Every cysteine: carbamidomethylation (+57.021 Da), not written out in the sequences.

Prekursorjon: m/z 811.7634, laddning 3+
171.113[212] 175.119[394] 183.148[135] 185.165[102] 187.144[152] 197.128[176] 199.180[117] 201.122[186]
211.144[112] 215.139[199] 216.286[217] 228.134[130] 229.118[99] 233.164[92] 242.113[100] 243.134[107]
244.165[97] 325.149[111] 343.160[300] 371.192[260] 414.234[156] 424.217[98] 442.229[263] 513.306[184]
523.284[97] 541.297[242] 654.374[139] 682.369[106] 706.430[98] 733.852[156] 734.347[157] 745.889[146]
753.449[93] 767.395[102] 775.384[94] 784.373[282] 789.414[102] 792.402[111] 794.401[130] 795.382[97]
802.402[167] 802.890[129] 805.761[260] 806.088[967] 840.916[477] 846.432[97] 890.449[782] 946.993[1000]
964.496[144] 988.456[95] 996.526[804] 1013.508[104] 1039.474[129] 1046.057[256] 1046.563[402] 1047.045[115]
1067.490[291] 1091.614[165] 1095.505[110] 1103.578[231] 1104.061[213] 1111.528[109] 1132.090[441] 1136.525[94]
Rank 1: [+42.0106]-KGDVVIVLTGWRPGSGFTNTMR (confidence 85%); K[+42.0106]GDVVIVLTGWRPGSGFTNTMR (confidence 5%)
The fragments leave the site open.
Formula: C108H173N31O31S | Theoretical neutral mass: 2432.2634 Da | Explained intensity: 71% | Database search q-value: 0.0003 | Species: Mus musculus | Measured neutral mass: 2432.268 Da | Order taken from the database: G10-R12, P13-M21
Ion assignments (best match):
171.113[212][b1] 175.119[394][y1] 183.148[135][n/a] 185.165[102][n/a] 187.144[152][int(LT-28)] 197.128[176][int(LT-18)] 199.180[117][n/a] 201.122[186][n/a]
211.144[112][n/a] 215.139[199][int(LT)] 216.286[217][n/a] 228.134[130][b2] 229.118[99][n/a] 233.164[92][n/a] 242.113[100][int(PGS)] 243.134[107][n/a]
244.165[97][n/a] 325.149[111][b3-18] 343.160[300][b3] 371.192[260][int(GDVV)] 414.234[156][a4] 424.217[98][b4-18] 442.229[263][b4] 513.306[184][a5]
523.284[97][b5-18] 541.297[242][b5] 654.374[139][b6] 682.369[106][n/a] 706.430[98][n/a] 733.852[156][y13^2] 734.347[157][y13^2 13C] 745.889[146][n/a]
753.449[93][b7] 767.395[102][n/a] 775.384[94][n/a] 784.373[282][y14^2] 789.414[102][n/a] 792.402[111][n/a] 794.401[130][n/a] 795.382[97][n/a]
802.402[167][n/a] 802.890[129][n/a] 805.761[260][prec-18^3] 806.088[967][prec-17^3] 840.916[477][y15^2] 846.432[97][n/a] 890.449[782][y16^2] 946.993[1000][y17^2]
964.496[144][n/a] 988.456[95][n/a] 996.526[804][y18^2] 1013.508[104][n/a] 1039.474[129][n/a] 1046.057[256][y19^2] 1046.563[402][y19^2 13C] 1047.045[115][n/a]
1067.490[291][y10] 1091.614[165][n/a] 1095.505[110][n/a] 1103.578[231][y20^2] 1104.061[213][n/a] 1111.528[109][n/a] 1132.090[441][y21^2] 1136.525[94][n/a]

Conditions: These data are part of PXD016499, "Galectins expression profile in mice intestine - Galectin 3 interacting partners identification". The analysed material came from Mus musculus. Experimental condition: strain: C57BL/6; material: jejunum enterocytes. Digestion: trypsin. Peptide fragmentation: HCD.